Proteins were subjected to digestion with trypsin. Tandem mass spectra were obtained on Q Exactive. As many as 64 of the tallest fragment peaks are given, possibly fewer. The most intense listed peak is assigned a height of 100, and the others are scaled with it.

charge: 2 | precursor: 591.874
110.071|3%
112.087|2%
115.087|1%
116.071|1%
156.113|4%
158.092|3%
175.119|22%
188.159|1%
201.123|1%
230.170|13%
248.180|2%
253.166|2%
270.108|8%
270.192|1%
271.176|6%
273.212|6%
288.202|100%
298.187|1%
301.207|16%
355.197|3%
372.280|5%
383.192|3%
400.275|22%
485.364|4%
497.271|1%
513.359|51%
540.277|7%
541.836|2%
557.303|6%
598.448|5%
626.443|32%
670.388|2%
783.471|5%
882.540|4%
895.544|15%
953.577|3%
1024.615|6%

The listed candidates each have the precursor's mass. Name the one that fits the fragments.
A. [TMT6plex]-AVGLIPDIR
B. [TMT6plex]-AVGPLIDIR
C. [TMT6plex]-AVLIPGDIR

C.

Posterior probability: 99%
Peak annotations: {"288.202": "y(2)", "513.359": "b(3)", "626.443": "b(4)", "400.275": "b(2)", "175.119": "y(1)", "301.207": "b(1)", "895.544": "b(7)", "230.170": "whole tag", "270.108": "internal PGD", "540.277": "y(5)-17", "271.176": "y(2)-17", "557.303": "y(5)", "273.212": "a(1)", "372.280": "a(2)", "783.471": "y(7)", "598.448": "a(4)", "882.540": "y(8)", "485.364": "a(3)", "158.092": "y(1)-17", "383.192": "internal IPGD", "670.388": "y(6)", "112.087": "imm R-17", "270.192": "y(2)-18"}